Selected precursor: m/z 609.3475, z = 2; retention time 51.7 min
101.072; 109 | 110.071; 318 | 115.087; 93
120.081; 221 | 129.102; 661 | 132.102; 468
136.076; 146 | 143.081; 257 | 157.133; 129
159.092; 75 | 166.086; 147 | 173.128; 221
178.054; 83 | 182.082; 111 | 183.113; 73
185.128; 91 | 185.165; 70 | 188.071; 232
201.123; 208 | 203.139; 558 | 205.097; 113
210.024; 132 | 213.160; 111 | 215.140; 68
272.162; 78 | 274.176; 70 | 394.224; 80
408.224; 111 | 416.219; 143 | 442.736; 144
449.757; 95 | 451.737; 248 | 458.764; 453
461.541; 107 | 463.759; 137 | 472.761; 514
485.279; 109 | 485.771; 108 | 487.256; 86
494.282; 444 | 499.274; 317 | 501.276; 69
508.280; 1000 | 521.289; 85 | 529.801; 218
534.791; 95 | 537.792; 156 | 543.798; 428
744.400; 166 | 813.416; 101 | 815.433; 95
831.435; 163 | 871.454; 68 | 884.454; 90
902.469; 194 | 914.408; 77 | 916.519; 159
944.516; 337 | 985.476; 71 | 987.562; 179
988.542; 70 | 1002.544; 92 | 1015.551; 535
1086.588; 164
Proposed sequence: SKERSGVSLAAL [99%]
Modifications: none
Chemical formula: C51H92N16O18
Mass error: +2.4 ppm
Intensity explained: 53%
Precursor neutral mass: 1216.680 Da
Peptide ends: one end was not made by the enzyme
Order not shown by the fragments: S1-R4, S5-V7
Assignments:
- 132.10: y1 +L
- 203.14: y2 +A
- 274.18: y3 +A
- 501.28: b4
- 744.40: b7 +SGV
- 831.44: b8 +S
- 416.22: b8^2
- 944.52: b9 +L
- 472.76: b9^2
- 1015.55: b10 +A
- 508.28: b10^2
- 1086.59: b11 +A
- 543.80: b11^2
- 185.13: y2-H2O
- 813.42: b8-H2O
- 463.76: b9-H2O^2
- 499.27: b10-H2O^2
- 534.79: b11-H2O^2
- 916.52: a9
- 987.56: a10
- 115.09: int(AA-CO)
- 143.08: int(AA)
- 173.13: int(SL-CO)
- 183.11: int(SL-H2O)
- 201.12: int(SL)
- 272.16: int(SLA)

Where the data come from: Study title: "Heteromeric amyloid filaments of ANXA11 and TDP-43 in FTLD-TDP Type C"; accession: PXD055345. Material from Homo sapiens was analysed. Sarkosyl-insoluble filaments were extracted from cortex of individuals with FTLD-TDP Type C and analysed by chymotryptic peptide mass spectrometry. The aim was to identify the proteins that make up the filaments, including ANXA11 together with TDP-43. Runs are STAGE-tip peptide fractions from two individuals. Conditions of this sample: material: prefrontal cortex, sarkosyl-insoluble filament extract; clinical group: FTLD-TDP type C; extract: sarkosyl-insoluble, chymotrypsin digest; fraction: 2. Digestion enzyme: chymotrypsin. Measured on Q Exactive Plus (HCD).